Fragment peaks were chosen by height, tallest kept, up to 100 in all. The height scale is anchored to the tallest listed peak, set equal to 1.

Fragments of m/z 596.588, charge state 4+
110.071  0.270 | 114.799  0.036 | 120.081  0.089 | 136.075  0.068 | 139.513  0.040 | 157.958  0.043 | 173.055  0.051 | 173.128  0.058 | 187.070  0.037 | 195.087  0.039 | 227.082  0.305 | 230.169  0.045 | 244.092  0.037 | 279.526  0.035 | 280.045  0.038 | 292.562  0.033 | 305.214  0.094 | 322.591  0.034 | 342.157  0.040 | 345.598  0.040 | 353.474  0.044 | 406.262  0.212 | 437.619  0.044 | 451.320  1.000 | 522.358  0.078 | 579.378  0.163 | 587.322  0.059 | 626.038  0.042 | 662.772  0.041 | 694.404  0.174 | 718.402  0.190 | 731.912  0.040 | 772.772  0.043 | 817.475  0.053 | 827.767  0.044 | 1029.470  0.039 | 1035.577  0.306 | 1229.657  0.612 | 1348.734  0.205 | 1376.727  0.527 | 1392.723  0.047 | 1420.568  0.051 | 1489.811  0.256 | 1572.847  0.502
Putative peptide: (tmtpro)-TPTNVFAHGFLTVDGAK(tmtpro)
How sure: very high, 99%
PTMs: a TMTpro tag on the N-terminus and a TMTpro tag on K17
Molecular formula: C97[13C]14H173N23[15N]4O30
Calculated mass: 2382.3193 Da
Intensity explained: 79%
Bonds covered: 11 of 16
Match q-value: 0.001
Order not fixed by the main ion series: P2-N4, F6-A7, H8-G9, T12-V13
Peak identities:
immonium H	110.071
immonium F	120.081
DG internal	173.055
HG internal	195.087
DGA internal	244.092
cleaved tag	305.214
HGF internal	342.157
b1	406.262
y1	451.320
y2	522.358
y3	579.378
y4	694.404
b4	718.402
b5	817.475
b7	1035.577
b9	1229.657
a10	1348.734
b10	1376.727
b11	1489.811
b12-H2O	1572.847

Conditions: The peptides result from digestion with trypsin. Instrument | Orbitrap Exploris 480. Charge deconvolution was applied to those fragments whose charge was readable.